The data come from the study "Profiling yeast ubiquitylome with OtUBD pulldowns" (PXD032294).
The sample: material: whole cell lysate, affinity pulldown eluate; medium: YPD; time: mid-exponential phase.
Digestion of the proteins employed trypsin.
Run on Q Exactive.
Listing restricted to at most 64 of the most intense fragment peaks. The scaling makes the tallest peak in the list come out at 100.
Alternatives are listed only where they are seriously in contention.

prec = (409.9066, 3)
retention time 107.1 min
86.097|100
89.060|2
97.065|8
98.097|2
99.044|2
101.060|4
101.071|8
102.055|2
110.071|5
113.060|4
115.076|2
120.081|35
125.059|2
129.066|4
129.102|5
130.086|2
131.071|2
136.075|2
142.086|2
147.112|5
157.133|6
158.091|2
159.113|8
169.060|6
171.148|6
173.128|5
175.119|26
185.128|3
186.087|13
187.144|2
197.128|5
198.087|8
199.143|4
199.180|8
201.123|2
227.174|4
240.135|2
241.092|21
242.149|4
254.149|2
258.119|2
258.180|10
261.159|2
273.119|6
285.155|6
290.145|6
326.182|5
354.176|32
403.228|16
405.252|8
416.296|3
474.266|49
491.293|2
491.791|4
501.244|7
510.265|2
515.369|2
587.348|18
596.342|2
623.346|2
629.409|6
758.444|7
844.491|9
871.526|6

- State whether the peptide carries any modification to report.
  Modifications to report: none.

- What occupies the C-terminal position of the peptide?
  That is arginine (R).

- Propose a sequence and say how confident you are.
  GQVVGSIIALDR (0.99)

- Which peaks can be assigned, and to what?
  L/I immonium at 86.097 | y(4) at 474.266 | y(1) at 175.119 | y(5) at 587.348 | y(3) at 403.228 | b(2) at 186.087 | y(8) at 844.491 | Q immonium at 101.071 | internal II-CO at 199.180 | b(2)-NH3 at 169.060 | y(2) at 290.145 | b(3) at 285.155 | y(2)-NH3 at 273.119 | internal IA-CO at 157.133 | internal VV-CO at 171.148 | internal SI-CO at 173.128 | internal VV at 199.143 | internal II at 227.174 | internal IA at 185.128 | b(7)-H2O at 623.346 | a(2) at 158.091 | b(6)-H2O at 510.265 | internal SI at 201.123

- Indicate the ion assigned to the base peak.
  m/z: 86.097 | Ion: L/I immonium | Description: the immonium ion of leucine or isoleucine

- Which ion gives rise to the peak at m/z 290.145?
  The peak at m/z 290.145 is the ion y(2), which here means the last 2 residues (DR), charge 1+.